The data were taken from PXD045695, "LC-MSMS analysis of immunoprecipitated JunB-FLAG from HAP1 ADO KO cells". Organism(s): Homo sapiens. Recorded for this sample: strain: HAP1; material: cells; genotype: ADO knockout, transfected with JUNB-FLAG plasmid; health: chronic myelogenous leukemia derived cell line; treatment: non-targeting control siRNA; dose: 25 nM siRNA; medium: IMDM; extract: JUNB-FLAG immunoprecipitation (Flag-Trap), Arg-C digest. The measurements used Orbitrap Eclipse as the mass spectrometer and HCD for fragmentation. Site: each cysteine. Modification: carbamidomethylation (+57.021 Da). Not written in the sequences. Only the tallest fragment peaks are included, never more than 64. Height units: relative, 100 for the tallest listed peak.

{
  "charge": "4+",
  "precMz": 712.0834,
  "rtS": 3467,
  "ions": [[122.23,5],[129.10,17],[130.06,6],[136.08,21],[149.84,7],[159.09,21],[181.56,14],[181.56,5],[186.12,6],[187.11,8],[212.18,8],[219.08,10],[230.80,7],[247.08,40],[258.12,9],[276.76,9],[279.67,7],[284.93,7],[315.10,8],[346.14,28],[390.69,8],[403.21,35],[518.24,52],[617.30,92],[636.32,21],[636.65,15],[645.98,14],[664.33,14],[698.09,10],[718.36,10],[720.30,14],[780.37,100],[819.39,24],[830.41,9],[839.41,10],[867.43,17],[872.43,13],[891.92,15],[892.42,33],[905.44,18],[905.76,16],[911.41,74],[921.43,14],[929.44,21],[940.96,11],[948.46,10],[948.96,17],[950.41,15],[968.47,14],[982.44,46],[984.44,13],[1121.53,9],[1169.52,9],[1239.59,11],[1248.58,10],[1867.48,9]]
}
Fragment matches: y3 (403.21) | y4 (518.24) | y5 (617.30) | y6 (780.37) | y6²⁺ (390.69) | y7 (911.41) | y8 (982.44) | y10 (1239.59) | y15²⁺ (891.92) | y16²⁺ (948.46) | y23³⁺ (905.44) | b2 (247.08) | b3 (346.14) | b6 (720.30) | b7 (819.39) | b8 (950.41) | b15²⁺ (839.41) | b15-H2O²⁺ (830.41) | a2 (219.08) | internal GK (186.12) | imm. Y (136.08) | imm. W (159.09) | y16²⁺ M+1 (948.96)
Assignment: MDVMKDVMLGKDDKAWAMYVDNNR
ID confidence: 0.99
Calculated monoisotopic mass: 2844.3067 Da
Precursor error: -0.8 ppm
Explained intensity: 63%
Bond coverage: 15 of 23
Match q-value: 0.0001
Protein match: E3 ubiquitin-protein ligase TRIM9 (TRIM9, Q9C026)
Residues: 601-624